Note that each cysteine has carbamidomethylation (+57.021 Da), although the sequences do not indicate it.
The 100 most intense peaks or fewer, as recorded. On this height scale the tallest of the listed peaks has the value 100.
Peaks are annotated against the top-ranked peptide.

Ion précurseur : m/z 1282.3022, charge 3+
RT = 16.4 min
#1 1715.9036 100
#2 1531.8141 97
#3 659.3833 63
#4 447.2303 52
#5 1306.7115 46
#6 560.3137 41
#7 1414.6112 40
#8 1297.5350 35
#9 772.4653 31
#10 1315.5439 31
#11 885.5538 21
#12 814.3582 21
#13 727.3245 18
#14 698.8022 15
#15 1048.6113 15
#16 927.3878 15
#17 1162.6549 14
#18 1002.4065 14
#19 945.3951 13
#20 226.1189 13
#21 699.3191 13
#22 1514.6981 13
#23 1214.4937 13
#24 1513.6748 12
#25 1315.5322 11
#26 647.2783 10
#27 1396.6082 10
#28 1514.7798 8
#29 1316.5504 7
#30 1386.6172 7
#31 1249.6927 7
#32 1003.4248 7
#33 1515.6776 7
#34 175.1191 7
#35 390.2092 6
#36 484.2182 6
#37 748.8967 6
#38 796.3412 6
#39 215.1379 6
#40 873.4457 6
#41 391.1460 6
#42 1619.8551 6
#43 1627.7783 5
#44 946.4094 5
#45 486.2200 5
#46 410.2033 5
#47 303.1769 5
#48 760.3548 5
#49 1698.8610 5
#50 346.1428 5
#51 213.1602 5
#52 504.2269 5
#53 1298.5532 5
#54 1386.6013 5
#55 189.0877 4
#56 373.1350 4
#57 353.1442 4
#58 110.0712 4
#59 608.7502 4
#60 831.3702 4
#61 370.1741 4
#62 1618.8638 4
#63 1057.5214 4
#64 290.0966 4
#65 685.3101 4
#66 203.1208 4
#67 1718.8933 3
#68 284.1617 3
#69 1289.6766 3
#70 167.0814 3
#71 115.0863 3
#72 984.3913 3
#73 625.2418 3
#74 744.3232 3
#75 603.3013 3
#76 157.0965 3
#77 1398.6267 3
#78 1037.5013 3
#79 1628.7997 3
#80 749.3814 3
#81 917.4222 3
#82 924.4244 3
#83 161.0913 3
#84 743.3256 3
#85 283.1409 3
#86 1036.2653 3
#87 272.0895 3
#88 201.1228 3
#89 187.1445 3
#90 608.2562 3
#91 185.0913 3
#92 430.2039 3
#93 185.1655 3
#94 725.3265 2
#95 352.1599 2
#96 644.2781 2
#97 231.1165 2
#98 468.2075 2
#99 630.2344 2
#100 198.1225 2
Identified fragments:
175.1191 y1+
303.1769 y2+
390.2092 y3+
447.2303 y4+
560.3137 y5+
659.3833 y6+
772.4653 y7+
885.5538 y8+
1048.6113 y9+
1162.6549 y10+
1249.6927 y11+
1306.7115 y12+
1531.8141 y14+
1618.8638 y15+
1715.9036 y16+
231.1165 b2+
346.1428 b3+
727.3245 b6+
814.3582 b7+
945.3951 b8+
1002.4065 b9+
1214.4937 b11+
1315.5439 b12+
1414.6112 b13+
1513.6748 b14+
430.2039 y4-NH3+
1289.6766 y12-NH3+
1514.7798 y14-NH3+
1698.8610 y16-NH3+
796.3412 b7-H2O+
927.3878 b8-H2O+
1297.5350 b12-H2O+
1396.6082 b13-H2O+
698.8022 b13-H2O++
203.1208 a2+
1386.6172 a13+
157.0965 int PS-CO
161.0913 int TS-CO
167.0814 int PS-H2O
185.0913 int PS
185.1655 int VI-CO
187.1445 int IT-CO
189.0877 int TS
198.1225 int PQ-CO
201.1228 int TV
213.1602 int VI
215.1379 int IT
226.1189 int PQ
272.0895 int SSD-H2O
283.1409 int PQG
290.0966 int SSD
370.1741 int SPQG
391.1460 int TSSD
410.2033 int PSPQ
647.2783 int PQGSNY
110.0712 immonium H
1316.5504 b12+ iso1
1619.8551 y15+ iso1
Assignment: VMDMLHSMGPDTVVITSSDLPSPQGSNYLIVLGSQR (prob. 99%)
Mods: none | Calculated mass: 3843.8845 Da | Error: +0.1 ppm | Cleavages seen: 25 of 35 | Measured neutral mass: 3843.885 Da

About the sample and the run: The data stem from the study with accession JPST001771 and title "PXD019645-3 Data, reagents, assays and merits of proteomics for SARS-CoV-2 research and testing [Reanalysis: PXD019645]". Conditions of this sample: material: cells. Proteins were proteolysed with trypsin. The spectra were recorded on Orbitrap Fusion Lumos.